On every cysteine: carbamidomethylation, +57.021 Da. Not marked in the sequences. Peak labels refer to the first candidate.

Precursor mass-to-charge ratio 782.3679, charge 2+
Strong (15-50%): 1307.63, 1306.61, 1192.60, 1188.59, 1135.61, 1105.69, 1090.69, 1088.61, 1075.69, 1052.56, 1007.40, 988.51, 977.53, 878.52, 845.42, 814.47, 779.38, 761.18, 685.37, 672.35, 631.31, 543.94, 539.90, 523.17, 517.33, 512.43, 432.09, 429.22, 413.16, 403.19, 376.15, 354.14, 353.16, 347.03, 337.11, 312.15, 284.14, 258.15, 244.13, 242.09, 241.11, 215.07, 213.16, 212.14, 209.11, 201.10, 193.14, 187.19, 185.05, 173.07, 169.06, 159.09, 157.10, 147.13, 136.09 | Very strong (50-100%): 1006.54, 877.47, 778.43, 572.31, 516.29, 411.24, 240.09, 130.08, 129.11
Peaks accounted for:
- y3 +VER, 403.19
- y4 +L, 516.29
- y5 +D, 631.31
- y6 +F, 778.43
- y7 +V, 877.47
- y8 +E, 1006.54
- y9 +E, 1135.61
- y10 +G, 1192.60
- y11 +N, 1306.61
- b2 +EQ, 258.15
- b4 +NG, 429.22
- y1-H2O, 157.10
- y8-H2O, 988.51
- b2-H2O, 240.09
- b3-H2O, 354.14
- b4-H2O, 411.24
- y4 M+1, 517.33
- y6 M+1, 779.38
- y7 M+1, 878.52
- y8 M+1, 1007.40
- y11 M+1, 1307.63
Call: EQNGEEVFDLVER
Estimated probability: 0.99
Modified residues: none; Calculated mass: 1562.7213 Da; Mass error: -0.0 ppm; Matched intensity: 42%; Backbone bonds with an ion: 9 of 12; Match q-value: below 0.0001; From protein: Phosphoenolpyruvate carboxylase (ppc, A0QWX4); Residues: 45-57; Residues the ladder does not order: E1-Q2, V11-R13

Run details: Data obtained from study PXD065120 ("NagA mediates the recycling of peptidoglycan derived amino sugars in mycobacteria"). The sample comes from Mycolicibacterium smegmatis. The proteins were cleaved with trypsin. Run on Orbitrap Fusion. MS2 resolution: low (0.5 m/z tolerance).